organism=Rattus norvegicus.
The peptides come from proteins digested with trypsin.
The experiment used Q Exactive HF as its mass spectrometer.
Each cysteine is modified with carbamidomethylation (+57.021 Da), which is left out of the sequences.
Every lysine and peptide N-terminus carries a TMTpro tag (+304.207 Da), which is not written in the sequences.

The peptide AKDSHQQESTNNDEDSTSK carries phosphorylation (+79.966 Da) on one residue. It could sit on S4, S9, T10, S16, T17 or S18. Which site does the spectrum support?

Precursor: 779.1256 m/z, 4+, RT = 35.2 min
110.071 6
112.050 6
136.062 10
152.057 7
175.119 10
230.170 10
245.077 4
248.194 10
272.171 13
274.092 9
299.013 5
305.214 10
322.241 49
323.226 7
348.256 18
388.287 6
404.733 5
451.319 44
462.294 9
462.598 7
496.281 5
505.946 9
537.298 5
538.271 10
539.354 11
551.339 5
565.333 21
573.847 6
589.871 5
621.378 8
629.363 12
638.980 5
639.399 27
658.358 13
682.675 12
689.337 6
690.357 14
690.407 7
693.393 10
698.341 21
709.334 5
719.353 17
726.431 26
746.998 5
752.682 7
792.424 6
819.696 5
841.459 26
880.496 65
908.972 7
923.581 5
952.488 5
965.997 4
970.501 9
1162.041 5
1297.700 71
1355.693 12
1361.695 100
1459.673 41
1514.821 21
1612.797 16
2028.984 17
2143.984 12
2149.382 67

The modification resides on S4; written in full, AKDS(ph)HQQESTNNDEDSTSK. The site that agrees with b8+++ at 538.271, b6 at 1355.693 and b8 at 1612.797 is S4 and not S9. For b8+++ at 538.271, b6 at 1355.693 and b8 at 1612.797, S4 gives a match and placement on T10 gives none. Fits S4, not S16: y4 at 726.431, y5 at 841.459 and b8 at 1612.797.

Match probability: 0.99
Annotation:
H immonium: 110.071
cleaved tag: 305.214
a1: 348.256
y1: 451.319
b3++: 462.294
b8+++: 538.271
b5-H3PO4++: 565.333
b6-H3PO4++: 629.363
b11+++: 638.980
y3: 639.399
b7-H3PO4++: 693.393
y4: 726.431
y5: 841.459
b11-H3PO4++: 908.972
b3: 923.581
y6-H2O: 952.488
b12-H3PO4++: 965.997
y6: 970.501
b6: 1355.693
b8-H3PO4: 1514.821
b8: 1612.797
b13: 2143.984